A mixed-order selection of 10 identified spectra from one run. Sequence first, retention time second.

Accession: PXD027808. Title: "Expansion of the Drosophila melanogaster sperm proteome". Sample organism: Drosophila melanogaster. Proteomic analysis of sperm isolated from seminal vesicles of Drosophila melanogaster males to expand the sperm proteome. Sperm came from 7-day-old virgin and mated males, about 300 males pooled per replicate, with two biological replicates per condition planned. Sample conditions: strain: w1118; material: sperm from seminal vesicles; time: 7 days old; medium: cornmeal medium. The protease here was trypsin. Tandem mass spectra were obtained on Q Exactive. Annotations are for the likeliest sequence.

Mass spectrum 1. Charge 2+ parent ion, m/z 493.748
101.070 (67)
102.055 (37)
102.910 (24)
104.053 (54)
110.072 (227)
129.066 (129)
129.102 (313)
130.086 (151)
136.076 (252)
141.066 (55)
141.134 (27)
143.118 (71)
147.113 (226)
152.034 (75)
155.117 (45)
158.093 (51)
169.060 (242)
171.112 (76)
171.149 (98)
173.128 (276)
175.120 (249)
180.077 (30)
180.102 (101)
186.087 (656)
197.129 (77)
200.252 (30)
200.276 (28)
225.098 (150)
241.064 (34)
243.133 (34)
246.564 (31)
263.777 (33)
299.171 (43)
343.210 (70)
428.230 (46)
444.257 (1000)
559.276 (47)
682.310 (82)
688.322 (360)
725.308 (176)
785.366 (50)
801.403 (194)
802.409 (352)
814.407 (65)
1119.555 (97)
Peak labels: 444.257 y4+, 186.087 b2+, 688.322 y6+, 175.120 y1+, 169.060 b2-NH3+, 801.403 y7+, 101.070 immonium Q, 158.093 a2+, 559.276 y5+, 299.171 b3+, 102.055 immonium E, 243.133 internal-IE
Candidate: GQIEDPATR, probability 99%
Retention time: 30.9 min

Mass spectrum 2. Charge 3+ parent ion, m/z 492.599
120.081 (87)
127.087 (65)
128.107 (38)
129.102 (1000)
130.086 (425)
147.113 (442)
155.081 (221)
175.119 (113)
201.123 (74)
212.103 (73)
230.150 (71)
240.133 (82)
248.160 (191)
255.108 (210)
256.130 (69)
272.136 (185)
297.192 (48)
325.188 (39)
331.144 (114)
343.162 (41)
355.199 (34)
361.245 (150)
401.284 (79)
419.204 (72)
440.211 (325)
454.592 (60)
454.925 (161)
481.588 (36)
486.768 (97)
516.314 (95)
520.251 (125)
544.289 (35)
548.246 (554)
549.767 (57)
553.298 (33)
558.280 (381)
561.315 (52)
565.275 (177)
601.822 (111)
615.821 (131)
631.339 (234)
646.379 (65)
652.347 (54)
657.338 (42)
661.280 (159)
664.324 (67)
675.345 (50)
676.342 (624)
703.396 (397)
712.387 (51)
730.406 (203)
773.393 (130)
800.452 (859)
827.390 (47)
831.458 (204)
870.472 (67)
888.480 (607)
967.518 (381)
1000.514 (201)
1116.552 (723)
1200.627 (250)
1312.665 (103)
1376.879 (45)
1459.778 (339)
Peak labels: 129.102 y1-H2O+, 800.452 y8+, 676.342 b5+, 548.246 b4+, 147.113 y1+, 130.086 y1-NH3+, 703.396 y7+, 558.280 b10++, 440.211 internal-PGGLD, 155.081 internal-PG, 255.108 b2-NH3+, 1000.514 b9+, 248.160 y2+, 272.136 b2+, 361.245 y3+, 773.393 b6+, 520.251 a4+, 1312.665 b12-NH3+, 120.081 immonium F, 212.103 internal-PGG, 419.204 b3+, 230.150 y2-H2O+, 646.379 y6+, 127.087 internal-PG-CO, 549.767 b10-NH3++, 561.315 internal-RFEK, 343.162 internal-GGLD, 325.188 internal-PGGL, 355.199 internal-EKP, 553.298 internal-PGGLDL
Candidate: DRFEKPGGLDLTK, probability 99%
Retention time: 50.6 min

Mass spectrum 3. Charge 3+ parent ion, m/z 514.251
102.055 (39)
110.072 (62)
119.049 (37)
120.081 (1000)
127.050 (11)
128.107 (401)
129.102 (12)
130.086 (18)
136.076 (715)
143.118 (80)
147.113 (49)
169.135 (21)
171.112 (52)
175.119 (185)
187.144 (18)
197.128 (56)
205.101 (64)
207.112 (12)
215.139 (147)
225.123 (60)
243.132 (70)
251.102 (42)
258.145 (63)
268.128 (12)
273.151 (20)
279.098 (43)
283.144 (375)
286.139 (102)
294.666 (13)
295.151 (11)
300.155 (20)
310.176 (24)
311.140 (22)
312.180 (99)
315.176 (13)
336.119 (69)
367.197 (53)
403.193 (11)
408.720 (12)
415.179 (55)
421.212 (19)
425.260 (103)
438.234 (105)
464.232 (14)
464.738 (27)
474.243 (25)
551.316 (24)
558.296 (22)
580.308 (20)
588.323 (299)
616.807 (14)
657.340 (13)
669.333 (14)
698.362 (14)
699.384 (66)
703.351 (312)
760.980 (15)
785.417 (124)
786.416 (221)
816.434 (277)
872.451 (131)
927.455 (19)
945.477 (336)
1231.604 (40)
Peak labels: 120.081 immonium F, 136.076 immonium Y, 283.144 a2+, 945.477 y7+, 703.351 y5+, 588.323 y4+, 816.434 y6+, 175.119 y1+, 215.139 internal-IE-CO, 425.260 y3+, 286.139 internal-DGI, 312.180 y2+, 143.118 internal-GI-CO, 243.132 internal-IE, 336.119 internal-YDG, 110.072 immonium H, 225.123 internal-IE-H2O, 415.179 internal-DGIE, 171.112 internal-GI, 279.098 internal-YD, 251.102 internal-YD-CO, 102.055 immonium E, 558.296 y9++, 311.140 b2+, 300.155 internal-GIE, 464.232 y7-H2O++, 294.666 y4++, 408.720 y6++, 295.151 y2-NH3+
Candidate: FYDGIELDYLHR, probability 99%
Retention time: 70.0 min

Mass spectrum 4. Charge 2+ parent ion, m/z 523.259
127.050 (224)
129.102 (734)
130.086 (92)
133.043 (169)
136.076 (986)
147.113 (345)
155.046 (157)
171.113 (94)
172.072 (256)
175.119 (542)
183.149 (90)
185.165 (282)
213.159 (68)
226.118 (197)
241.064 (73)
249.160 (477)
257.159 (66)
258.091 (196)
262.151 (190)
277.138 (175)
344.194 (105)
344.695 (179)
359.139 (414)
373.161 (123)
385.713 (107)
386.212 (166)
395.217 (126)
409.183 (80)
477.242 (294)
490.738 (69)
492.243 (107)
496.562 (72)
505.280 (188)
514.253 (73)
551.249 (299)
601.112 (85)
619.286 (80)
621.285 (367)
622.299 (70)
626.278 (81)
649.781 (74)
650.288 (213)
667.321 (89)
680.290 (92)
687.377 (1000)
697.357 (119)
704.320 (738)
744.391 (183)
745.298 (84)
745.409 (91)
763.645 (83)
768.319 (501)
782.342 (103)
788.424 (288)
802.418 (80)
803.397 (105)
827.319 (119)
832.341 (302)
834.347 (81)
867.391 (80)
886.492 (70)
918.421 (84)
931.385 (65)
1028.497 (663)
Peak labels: 687.377 y6+, 175.119 y1+, 359.139 b3+, 477.242 y4+, 788.424 y7+, 258.091 b2+, 262.151 y2+, 133.043 a1+, 385.713 y7-H2O++, 344.194 y6++, 514.253 p-H2O++
Candidate: C(+57.02)PTPIQSSR, probability 98%
Apparently also in the isolation window: LYM(+15.99)ETESR, charge 2, m/z 522.74; its peaks: 492.243 y4+, 621.285 y5+, 768.319 y6+, 931.385 y7+
Retention time: 29.5 min

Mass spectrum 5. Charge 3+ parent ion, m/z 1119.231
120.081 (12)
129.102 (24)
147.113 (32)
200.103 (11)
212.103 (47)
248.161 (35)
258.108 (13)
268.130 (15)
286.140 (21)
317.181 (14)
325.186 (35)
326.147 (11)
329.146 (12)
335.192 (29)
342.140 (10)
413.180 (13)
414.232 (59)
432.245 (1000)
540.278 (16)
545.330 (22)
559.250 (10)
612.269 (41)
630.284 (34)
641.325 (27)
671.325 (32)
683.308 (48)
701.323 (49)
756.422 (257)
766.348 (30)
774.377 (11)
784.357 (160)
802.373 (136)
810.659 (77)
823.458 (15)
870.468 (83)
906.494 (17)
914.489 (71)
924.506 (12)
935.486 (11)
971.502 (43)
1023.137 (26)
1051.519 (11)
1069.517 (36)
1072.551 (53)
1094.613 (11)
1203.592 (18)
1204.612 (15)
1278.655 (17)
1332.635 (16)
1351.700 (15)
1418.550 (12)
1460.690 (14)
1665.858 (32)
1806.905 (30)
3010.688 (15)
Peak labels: 432.245 y4+, 756.422 y7+, 784.357 b10-H2O+, 802.373 b10+, 870.468 y8+, 414.232 y4-H2O+, 1072.551 y10+, 701.323 b9+, 683.308 b9-H2O+, 212.103 internal-NP, 971.502 y9+, 612.269 b8-H2O+, 1069.517 b13+, 248.161 y2+, 325.186 internal-PNI, 630.284 b8+, 147.113 y1+, 1806.905 b21-H2O+, 335.192 y3+, 129.102 y1-H2O+, 545.330 y5+, 286.140 internal-PST, 1203.592 y11+, 1332.635 y12+, 540.278 internal-PGLSQG, 268.130 internal-PST-H2O, 317.181 y3-H2O+, 1460.690 y13+, 413.180 b6-H2O+, 258.108 internal-QE, 329.146 internal-AQE, 1051.519 b13-H2O+, 200.103 internal-AQ, 774.377 a10+, 326.147 internal-NPN, 559.250 b7+, 342.140 b5-H2O+
Candidate: SGAGSAQAATPGLSQGIGLTVAQEMTTNPNIPSTK, probability 99%
Retention time: 78.0 min

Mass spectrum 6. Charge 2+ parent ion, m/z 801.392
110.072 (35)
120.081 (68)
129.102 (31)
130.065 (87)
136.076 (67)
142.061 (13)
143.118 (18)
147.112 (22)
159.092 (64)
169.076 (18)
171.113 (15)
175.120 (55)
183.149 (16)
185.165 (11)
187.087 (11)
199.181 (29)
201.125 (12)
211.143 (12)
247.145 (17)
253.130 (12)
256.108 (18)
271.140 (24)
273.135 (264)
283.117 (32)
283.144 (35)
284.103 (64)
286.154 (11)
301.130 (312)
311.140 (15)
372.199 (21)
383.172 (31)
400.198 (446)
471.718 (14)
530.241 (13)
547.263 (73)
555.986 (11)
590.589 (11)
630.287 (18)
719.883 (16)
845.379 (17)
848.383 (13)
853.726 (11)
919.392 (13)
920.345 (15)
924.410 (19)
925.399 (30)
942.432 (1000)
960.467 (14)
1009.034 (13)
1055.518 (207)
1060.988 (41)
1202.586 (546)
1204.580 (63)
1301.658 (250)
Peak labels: 942.432 y7+, 1202.586 y9+, 400.198 b3+, 301.130 b2+, 273.135 a2+, 1301.658 y10+, 1055.518 y8+, 547.263 b4+, 120.081 immonium F, 136.076 immonium Y, 159.092 immonium W, 284.103 b2-NH3+, 175.120 y1+, 283.117 b2-H2O+, 383.172 b3-NH3+, 925.399 y7-NH3+, 372.199 a3+, 630.287 y4+, 247.145 internal-VF, 845.379 y6+, 183.149 internal-IP-CO, 471.718 y7++, 530.241 b4-NH3+, 211.143 internal-IP, 286.154 y2-H2O+
Candidate: NWVFIPSQYYER, probability 99%
Retention time: 78.3 min

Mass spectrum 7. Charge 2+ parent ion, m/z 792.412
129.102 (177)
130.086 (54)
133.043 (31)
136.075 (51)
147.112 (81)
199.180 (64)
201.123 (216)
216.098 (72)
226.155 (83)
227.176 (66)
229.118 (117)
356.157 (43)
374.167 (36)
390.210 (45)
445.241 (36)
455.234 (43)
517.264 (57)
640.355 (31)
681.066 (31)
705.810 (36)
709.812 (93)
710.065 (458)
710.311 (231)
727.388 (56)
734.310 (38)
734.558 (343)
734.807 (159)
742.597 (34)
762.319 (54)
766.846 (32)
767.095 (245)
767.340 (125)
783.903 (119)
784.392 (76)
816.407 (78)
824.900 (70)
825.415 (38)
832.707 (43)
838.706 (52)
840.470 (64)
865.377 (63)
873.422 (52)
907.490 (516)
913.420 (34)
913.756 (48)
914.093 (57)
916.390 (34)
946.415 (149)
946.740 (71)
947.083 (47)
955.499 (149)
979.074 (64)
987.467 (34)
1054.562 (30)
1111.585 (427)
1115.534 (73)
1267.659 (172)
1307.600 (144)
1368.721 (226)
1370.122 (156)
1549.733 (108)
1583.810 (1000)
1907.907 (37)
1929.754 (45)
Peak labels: 1583.810 p+, 1111.585 y10+, 1368.721 y13+, 1267.659 y12+, 955.499 y8+, 783.903 p-NH3++, 216.098 b2+, 840.470 y7+, 727.388 y6+, 390.210 y3+, 356.157 b4-H2O+, 374.167 b4+, 640.355 y5+, 1054.562 y9+
Candidate: NTTGVGVDLSHINTR, probability 99%
Retention time: 51.0 min

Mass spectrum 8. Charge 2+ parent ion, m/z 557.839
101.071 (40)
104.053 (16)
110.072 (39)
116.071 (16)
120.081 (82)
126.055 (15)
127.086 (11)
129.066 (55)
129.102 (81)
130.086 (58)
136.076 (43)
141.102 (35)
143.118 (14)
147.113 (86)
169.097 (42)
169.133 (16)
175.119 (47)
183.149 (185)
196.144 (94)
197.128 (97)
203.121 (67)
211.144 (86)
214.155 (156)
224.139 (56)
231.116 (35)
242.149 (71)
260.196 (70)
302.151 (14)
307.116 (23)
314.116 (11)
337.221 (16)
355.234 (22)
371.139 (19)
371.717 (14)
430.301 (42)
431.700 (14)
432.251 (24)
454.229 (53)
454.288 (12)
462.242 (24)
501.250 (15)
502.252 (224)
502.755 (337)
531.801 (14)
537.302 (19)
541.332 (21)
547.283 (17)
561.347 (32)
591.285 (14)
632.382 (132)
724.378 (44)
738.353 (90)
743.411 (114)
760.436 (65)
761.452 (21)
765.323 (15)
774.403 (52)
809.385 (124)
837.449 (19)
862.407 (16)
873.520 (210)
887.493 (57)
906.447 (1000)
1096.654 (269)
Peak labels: 873.520 y8+, 214.155 a2+, 632.382 y6+, 743.411 y7-NH3+, 147.113 y1+, 129.102 y1-H2O+, 242.149 b2+, 260.196 y2+, 760.436 y7+, 130.086 y1-NH3+, 224.139 b2-H2O+, 724.378 b7-H2O+, 430.301 y4+, 101.071 a1+, 561.347 y5+, 355.234 b3+, 537.302 b5-NH3+, 104.053 immonium M, 337.221 b3-H2O+, 302.151 internal-MGI
Candidate: QIIQAMGILK, probability 99%
Apparently also in the isolation window: LPPAFETWR, charge 2, m/z 558.80; its peaks: 175.119 y1+, 211.144 b2+, 462.242 y3+, 591.285 y4+, 738.353 y5+, 906.447 y7+
Retention time: 68.5 min

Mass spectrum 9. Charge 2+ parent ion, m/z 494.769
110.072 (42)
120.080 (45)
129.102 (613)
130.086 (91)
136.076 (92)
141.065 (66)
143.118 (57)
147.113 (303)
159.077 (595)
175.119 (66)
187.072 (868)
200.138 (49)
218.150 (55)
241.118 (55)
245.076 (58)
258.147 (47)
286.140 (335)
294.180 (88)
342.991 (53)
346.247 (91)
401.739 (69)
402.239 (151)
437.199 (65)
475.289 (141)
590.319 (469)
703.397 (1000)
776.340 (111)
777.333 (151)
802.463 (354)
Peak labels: 703.397 y6+, 187.072 b2+, 129.102 y1-H2O+, 159.077 a2+, 590.319 y5+, 802.463 y7+, 286.140 b3+, 147.113 y1+, 475.289 y4+, 130.086 y1-NH3+, 346.247 y3+, 401.739 y7++, 245.076 internal-DE, 200.138 internal-AK, 258.147 a3+
Candidate: DAVLDEAKK, probability 99%
Retention time: 29.6 min

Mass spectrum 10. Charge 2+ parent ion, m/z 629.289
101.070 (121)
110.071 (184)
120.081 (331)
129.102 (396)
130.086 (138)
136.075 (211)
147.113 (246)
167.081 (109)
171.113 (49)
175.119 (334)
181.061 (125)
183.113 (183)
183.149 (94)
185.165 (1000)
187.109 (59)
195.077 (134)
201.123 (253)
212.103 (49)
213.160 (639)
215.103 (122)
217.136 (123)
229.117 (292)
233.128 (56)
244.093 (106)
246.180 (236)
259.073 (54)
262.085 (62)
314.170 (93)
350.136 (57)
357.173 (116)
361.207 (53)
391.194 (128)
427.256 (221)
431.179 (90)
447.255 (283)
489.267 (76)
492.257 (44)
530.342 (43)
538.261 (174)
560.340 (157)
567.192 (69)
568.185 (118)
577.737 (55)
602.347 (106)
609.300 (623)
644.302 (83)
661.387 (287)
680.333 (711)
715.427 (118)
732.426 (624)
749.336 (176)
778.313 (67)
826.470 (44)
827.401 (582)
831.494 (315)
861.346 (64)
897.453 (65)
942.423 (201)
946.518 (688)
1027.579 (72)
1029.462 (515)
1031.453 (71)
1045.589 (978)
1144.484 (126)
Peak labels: 680.333 y6+, 609.300 y5+, 827.401 y7+, 1029.462 y9+, 175.119 y1+, 120.081 immonium F, 229.117 b2+, 201.123 a2+, 942.423 y8+, 538.261 y4+, 391.194 y3+, 1144.484 y10+, 431.179 b4+, 350.136 internal-SDF
Candidate: LDSDFAAFTDR, probability 99%
Apparently also in the isolation window: LVVDVATLGSGVK, charge 2, m/z 629.37; its peaks: 147.113 y1+, 213.160 b2+, 246.180 y2+, 427.256 b4+, 447.255 y5+, 560.340 y6+, 661.387 y7+, 732.426 y8+, 831.494 y9+, 946.518 y10+, 1045.589 y11+
Retention time: 65.8 min